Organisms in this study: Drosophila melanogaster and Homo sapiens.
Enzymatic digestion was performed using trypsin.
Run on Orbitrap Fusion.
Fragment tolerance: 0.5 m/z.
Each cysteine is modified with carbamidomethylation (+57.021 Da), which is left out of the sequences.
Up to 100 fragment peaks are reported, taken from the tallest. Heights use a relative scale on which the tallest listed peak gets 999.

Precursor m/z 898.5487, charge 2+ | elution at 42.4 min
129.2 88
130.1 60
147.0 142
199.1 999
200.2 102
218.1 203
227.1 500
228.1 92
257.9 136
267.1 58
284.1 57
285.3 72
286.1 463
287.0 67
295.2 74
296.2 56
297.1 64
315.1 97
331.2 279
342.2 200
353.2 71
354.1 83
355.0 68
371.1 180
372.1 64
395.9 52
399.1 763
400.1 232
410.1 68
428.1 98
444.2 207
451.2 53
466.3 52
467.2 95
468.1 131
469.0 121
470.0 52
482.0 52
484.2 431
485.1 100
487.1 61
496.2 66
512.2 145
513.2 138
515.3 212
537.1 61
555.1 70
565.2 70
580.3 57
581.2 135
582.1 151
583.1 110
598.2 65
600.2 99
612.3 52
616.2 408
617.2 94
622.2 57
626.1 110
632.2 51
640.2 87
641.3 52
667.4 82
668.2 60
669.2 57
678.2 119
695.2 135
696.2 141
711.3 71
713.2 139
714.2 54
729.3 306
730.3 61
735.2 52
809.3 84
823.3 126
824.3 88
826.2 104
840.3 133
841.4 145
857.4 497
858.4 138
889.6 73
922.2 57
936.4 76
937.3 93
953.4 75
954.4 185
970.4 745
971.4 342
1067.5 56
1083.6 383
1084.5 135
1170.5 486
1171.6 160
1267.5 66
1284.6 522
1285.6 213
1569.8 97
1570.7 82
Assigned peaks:
ion	m/z
y1	147.0
y2	218.1
y3	331.2
y4	444.2
y5	515.3
y6	616.2
y7	729.3
y8	857.4
y9	970.4
y10	1083.6
y11	1170.5
y12	1284.6
y15	1569.8
b2	227.1
b3	342.2
b4	399.1
b5	512.2
b6	626.1
b7	713.2
b8	826.2
b10	1067.5
y7-18	711.3
y8-17	840.3
y9-17	953.4
y12-17	1267.5
b7-18	695.2
b7-17	696.2
b8-17	809.3
a2	199.1
a4	371.1
a5	484.2
p-18(2+)	889.6
b4+i	400.1
y6+i	617.2
b7+i	714.2
y7+i	730.3
y8+i	858.4
y9+i	971.4
y10+i	1084.5
y11+i	1171.6
y12+i	1285.6
y15+i	1570.7
Ranking:
#1 IIDGINSLLQLTALLAK - 99%
Modifications: none; Intensity explained: 67%; Backbone bonds with an ion: 15 of 16; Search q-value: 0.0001; From protein: Replication factor C subunit 2 (RfC4, P53034); Measured neutral mass: 1795.083 Da; Residues the ladder does not order: none